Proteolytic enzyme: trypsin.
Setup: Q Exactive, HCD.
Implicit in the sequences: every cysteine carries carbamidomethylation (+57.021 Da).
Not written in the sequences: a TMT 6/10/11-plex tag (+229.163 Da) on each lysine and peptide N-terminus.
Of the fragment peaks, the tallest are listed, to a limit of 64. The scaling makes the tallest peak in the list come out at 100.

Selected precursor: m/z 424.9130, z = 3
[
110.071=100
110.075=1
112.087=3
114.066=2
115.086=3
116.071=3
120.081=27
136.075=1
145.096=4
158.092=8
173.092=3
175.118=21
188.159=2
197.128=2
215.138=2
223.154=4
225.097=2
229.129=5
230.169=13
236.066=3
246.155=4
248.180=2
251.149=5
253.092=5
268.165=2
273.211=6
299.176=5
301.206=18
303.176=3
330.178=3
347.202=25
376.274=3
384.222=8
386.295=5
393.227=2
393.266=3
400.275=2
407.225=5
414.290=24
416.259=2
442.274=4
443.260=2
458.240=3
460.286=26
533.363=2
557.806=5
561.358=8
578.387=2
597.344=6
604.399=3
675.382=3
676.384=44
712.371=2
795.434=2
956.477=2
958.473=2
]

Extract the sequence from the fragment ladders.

Charge 3+ and m/z 424.9130 put the neutral mass of the precursor at 1271.717 Da.

y fragments, read from the C-terminus, starting with one water and one proton (19.018):
y1 175.118: +156.100 = R
y2 246.155: +71.037 = A
y3 347.202: +101.047 = T
y4 460.286: +113.084 = L/I
y5 597.344: +137.058 = H
y6 712.371: +115.027 = D
Going from the last y ion to the whole peptide (MH+): 560.35 = unidentified residues

b series, reading in from the N-terminus, initial value a proton (1.007):
b1 301.206: +300.199 = A with the terminal +229.16
b2 414.290: +113.084 = L/I
b3 561.358: +147.068 = F
b4 676.384: +115.026 = D

For the matched peptide, ALFDHLTAR, the calculated mass is 1271.719 Da. The masses do not tell L from I, so that choice is not read from the ladders.

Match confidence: firm
Interpreted peaks: [(175.12, "y1"), (246.16, "y2"), (347.20, "y3"), (460.29, "y4"), (597.34, "y5"), (299.18, "y5²⁺"), (712.37, "y6"), (301.21, "b1"), (414.29, "b2"), (561.36, "b3"), (676.38, "b4"), (407.23, "b5²⁺"), (158.09, "y1-NH3"), (229.13, "y2-NH3"), (330.18, "y3-NH3"), (442.27, "y4-H2O"), (443.26, "y4-NH3"), (795.43, "b5-H2O"), (273.21, "a1"), (386.30, "a2"), (533.36, "a3"), (145.10, "int(TA-CO)"), (173.09, "int(TA)"), (197.13, "int(LT-H2O)"), (215.14, "int(LT)"), (223.15, "int(HL-CO)"), (225.10, "int(DH-CO)"), (251.15, "int(HL)"), (253.09, "int(DH)"), (110.07, "immonium H"), (112.09, "immonium R-NH3"), (120.08, "immonium F"), (230.17, "tag ion")]